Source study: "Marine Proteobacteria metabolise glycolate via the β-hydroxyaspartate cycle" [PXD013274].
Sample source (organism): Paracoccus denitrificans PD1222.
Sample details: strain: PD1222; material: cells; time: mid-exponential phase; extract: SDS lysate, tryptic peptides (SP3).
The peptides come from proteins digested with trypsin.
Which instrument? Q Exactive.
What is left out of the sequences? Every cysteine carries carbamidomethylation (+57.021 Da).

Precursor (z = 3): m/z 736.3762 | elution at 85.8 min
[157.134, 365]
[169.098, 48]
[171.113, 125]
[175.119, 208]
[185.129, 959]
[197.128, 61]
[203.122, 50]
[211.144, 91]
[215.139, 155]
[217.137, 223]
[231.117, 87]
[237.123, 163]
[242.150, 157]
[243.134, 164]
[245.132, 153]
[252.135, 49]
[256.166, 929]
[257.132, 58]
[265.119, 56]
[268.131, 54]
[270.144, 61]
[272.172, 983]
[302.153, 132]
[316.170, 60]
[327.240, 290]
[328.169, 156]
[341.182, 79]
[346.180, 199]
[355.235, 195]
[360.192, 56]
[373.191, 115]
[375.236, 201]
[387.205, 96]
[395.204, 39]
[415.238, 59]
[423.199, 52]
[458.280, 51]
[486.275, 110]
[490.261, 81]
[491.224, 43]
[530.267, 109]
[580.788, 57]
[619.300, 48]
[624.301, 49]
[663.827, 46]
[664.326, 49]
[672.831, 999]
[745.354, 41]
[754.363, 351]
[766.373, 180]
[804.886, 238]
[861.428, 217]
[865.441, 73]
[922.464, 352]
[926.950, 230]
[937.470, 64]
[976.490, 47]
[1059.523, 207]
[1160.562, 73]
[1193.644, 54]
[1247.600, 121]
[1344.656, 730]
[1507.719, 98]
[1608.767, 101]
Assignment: LAAVMITYPSTHGVFEDTVR, 99%
Formula: C99H155N25O30S
Intensity explained: 83%
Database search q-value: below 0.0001
From protein: Glycine dehydrogenase (decarboxylating) (gcvP, A1B4J2)
Species: Paracoccus denitrificans
Precursor neutral mass: 2206.107 Da
Residues the ladder does not order: L1-A2, T18-V19
Labelled peaks: 672.831 y12++, 185.129 b2+, 256.166 b3+, 1344.656 y12+, 157.134 a2+, 922.464 y8+, 754.363 y13++, 327.240 a4+, 804.886 y14++, 926.950 y16++, 217.137 int MI-CO, 861.428 y15++, 175.119 y1+, 1059.523 y9+, 375.236 y3+, 346.180 int MIT, 355.235 b4+, 766.373 y6+, 237.123 y4-NH3++, 242.150 int AAV, 328.169 int MIT-H2O, 215.139 int IT, 245.132 int MI, 302.153 int AVM, 171.113 int AV, 1247.600 y11+, 373.191 int AAVM, 486.275 b5+, 530.267 y9++, 1608.767 y14+, 1507.719 y13+, 231.117 int VM, 490.261 y4+, 865.441 y7+, 1160.562 y10+, 197.128 int IT-H2O, 415.238 int AVMI, 580.788 y10++, 265.119 int TY, 423.199 int PSTH, 458.280 a5+, 203.122 int VM-CO, 664.326 y12-H2O++ M+1, 624.301 y11++, 619.300 y5+, 976.490 y17++, 663.827 y12-H2O++, 745.354 y13-H2O++, 395.204 int THGV